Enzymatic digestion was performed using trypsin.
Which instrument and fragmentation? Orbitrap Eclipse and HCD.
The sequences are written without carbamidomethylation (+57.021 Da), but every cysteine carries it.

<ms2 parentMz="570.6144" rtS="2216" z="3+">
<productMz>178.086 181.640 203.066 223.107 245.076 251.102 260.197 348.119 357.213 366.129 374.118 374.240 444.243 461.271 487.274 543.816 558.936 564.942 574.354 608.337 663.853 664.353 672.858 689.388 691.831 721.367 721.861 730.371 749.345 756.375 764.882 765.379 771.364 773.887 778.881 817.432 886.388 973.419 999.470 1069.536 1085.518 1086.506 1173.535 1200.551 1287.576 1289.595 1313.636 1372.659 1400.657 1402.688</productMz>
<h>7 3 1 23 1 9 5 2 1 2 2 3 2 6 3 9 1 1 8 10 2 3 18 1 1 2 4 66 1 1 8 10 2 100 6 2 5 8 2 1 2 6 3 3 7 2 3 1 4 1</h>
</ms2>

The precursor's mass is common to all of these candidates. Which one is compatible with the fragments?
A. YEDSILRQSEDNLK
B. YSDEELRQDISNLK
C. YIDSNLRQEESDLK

YSDEELRQDISNLK, option B.

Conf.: 99%
Assigned peaks:
- internal SD, 203.066
- a2, 223.107
- internal DE, 245.076
- b2, 251.102
- y2, 260.197
- b3-H2O, 348.119
- y3-NH3, 357.213
- b3, 366.129
- internal DEE, 374.118
- y3, 374.240
- y4-NH3, 444.243
- y4, 461.271
- y8 2+, 487.274
- y9 2+, 543.816
- prec-NH3 3+, 564.942
- y5, 574.354
- y10 2+, 608.337
- y11-H2O 2+, 663.853
- y11-H2O 2+ 13C, 664.353
- y11 2+, 672.858
- y6, 689.388
- y12-H2O 2+, 721.367
- y12-NH3 2+, 721.861
- y12 2+, 730.371
- y13-H2O 2+, 764.882
- y13-NH3 2+, 765.379
- y13 2+, 773.887
- y7, 817.432